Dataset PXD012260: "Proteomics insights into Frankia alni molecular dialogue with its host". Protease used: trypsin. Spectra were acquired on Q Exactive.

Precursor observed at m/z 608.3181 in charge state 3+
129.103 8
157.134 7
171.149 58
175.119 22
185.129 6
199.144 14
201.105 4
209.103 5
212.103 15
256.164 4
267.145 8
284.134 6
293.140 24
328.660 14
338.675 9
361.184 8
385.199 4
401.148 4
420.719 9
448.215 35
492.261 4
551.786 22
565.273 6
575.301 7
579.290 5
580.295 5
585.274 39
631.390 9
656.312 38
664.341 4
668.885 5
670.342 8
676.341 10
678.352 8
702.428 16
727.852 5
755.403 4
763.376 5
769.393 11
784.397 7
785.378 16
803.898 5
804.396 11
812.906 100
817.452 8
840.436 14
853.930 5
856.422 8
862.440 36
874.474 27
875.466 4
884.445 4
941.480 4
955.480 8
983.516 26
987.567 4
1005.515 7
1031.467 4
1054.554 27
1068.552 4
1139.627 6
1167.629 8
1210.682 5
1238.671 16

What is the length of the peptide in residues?
Residues: 17.

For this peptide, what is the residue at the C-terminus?
Arginine, symbol R.

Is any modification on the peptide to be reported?
None.

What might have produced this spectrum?
VVGLDRDLDALAHSGER 99%

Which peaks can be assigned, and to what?
175.12: y1, 361.18: y3, 448.22: y4, 585.27: y5, 293.14: y5²⁺, 656.31: y6, 328.66: y6²⁺, 769.39: y7, 385.20: y7²⁺, 840.44: y8, 420.72: y8²⁺, 1068.55: y10, 670.34: y12²⁺, 727.85: y13²⁺, 784.40: y14²⁺, 812.91: y15²⁺, 862.44: y16²⁺, 199.14: b2, 256.16: b3, 755.40: b7, 983.52: b9, 492.26: b9²⁺, 1054.55: b10, 1167.63: b11, 1238.67: b12, 284.13: y5-H2O²⁺, 803.90: y15-H2O²⁺, 804.40: y15-NH3²⁺, 853.93: y16-NH3²⁺, 171.15: a2, 1210.68: a12, 157.13: AL-CO internal, 185.13: AL internal, 209.10: AH internal

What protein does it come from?
Ribosomal RNA small subunit methyltransferase H (rsmH, Q0RNP9), residues 48 to 64.

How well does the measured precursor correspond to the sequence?
Compared with the calculated m/z (608.3184), the error amounts to -0.5 ppm.

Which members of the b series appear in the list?
b2, b3, b7, b9, b10, b11 and b12.